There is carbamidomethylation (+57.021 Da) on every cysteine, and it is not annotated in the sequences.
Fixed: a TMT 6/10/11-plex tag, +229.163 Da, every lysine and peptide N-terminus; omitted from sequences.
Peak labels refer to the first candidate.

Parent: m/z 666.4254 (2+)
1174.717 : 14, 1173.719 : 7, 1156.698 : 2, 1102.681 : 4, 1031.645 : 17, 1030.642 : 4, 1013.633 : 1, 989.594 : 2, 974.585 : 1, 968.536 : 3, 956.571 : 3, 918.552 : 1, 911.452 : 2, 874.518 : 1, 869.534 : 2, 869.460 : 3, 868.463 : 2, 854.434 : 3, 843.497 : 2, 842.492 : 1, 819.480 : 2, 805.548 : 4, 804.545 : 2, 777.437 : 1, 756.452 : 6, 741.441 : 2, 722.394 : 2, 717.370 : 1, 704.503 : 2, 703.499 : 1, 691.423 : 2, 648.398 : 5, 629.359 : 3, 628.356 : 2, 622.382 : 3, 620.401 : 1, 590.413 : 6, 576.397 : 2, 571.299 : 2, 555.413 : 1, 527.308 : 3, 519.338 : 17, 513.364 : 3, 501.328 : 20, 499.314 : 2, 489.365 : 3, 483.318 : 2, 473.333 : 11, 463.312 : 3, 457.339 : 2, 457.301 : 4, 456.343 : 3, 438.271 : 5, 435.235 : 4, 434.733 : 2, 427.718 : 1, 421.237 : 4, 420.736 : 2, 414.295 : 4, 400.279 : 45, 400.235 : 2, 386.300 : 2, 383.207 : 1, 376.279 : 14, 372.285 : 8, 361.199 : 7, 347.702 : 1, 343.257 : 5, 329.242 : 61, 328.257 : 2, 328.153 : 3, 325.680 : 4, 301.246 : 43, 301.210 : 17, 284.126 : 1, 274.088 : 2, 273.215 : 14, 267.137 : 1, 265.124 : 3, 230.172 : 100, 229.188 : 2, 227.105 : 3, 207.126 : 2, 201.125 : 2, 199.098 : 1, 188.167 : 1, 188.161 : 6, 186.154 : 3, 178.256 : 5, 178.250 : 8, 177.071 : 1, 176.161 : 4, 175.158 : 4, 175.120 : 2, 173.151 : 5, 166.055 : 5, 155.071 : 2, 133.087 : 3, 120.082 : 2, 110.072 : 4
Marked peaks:
230.17: cleaved tag
273.22: a1
301.21: b1
376.28: y1
386.30: a2
414.30: b2
463.31: y2
513.36: b3
576.40: y3
691.42: y4
756.45: b5
819.48: y5
869.53: b6
918.55: y6
956.57: b7
1013.63: y7-H2O
1031.65: y7
Peptide matches:
1. ALVQDISK 90%
Formula: C54[13C]8H108N12[15N]2O17; Calculated monoisotopic mass: 1330.8226 Da; Bonds covered: 7 of 7; Source protein: Homoserine dehydrogenase (Dhaf_1386, B8G2C4); Position in protein: 44-51; Neutral mass: 1330.836 Da; Residues the ladder does not order: none
Likely co-fragmented peptide: APETITLK (2+, m/z 665.93): y2 489.37, b3 527.31, y3 590.41, b4 628.36, y4 703.50, b5 741.44, y5 804.55, b6 842.49, y7 1030.64

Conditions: Derived from Desulfitobacterium hafniense DCB-2. Sample conditions: strain: DCB-2; material: cells; extract: OFF-Gel peptide fraction; fraction: 04. The enzyme used for digestion was trypsin. The peptide ions were fragmented by HCD; the mass spectrometer was Orbitrap Fusion Lumos.